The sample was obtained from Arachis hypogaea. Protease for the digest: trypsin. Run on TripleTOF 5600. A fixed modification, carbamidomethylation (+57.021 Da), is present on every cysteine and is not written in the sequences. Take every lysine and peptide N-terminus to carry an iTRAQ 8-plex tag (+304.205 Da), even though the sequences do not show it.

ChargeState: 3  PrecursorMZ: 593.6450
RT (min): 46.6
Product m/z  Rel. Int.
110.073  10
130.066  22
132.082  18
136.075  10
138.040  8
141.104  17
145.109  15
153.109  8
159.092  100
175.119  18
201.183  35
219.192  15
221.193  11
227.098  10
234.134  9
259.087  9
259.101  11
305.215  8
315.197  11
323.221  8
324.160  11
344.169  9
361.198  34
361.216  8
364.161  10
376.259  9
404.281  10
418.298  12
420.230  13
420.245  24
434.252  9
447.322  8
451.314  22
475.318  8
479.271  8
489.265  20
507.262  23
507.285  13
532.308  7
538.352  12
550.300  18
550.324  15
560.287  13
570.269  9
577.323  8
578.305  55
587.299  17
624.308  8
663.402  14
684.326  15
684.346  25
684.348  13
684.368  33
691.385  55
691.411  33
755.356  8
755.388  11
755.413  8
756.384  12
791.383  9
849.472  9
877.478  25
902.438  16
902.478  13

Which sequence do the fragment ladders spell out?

Given a precursor m/z of 593.6450 and a charge of 3+, the neutral mass equals 1777.913 Da.

Starting from water plus a proton (19.018), the y series reads from the C-terminus:
y1 175.119: +156.101 = R
y2 361.198: +186.079 = W
y4 587.299: +226.101 = perhaps E + P (order unknown)
y5 684.346: +97.047 = P
y6 755.388: +71.042 = A
y7 902.438: +147.050 = F
Intact peptide (MH+) less the final y ion: 876.48 = a stretch that the mass alone does not identify

Start at 1.007 (a proton) and follow the b series from the N-terminus:
b1 420.245: +419.238 = D with the terminal +304.21
b2 507.262: +87.017 = S
b3 578.305: +71.043 = A
b4 691.385: +113.080 = L/I
b5 877.478: +186.093 = W

So far the sequence reads DSALWFAP<gap 226.101>WR, with masses in place of the unread parts. L is written for L/I.

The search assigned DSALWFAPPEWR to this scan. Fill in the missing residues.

226.101 Da is PE, whose residues add up to 226.095.
Calculated mass 1777.909 Da; observed 1777.913 Da.

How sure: 99%
Interpreted peaks: immonium W (159.092) | b4 (691.385) | b3 (578.305) | y2 (361.198) | b5 (877.478) | y5 (684.346) | b1 (420.245) | b2 (507.262) | b2-H2O (489.265) | y1 (175.119) | y4 (587.299) | y7 (902.438) | a3 (550.324) | a4 (663.402) | y6 (755.388) | y2-NH3 (344.169) | y4-NH3 (570.269) | a5 (849.472) | a2 (479.271)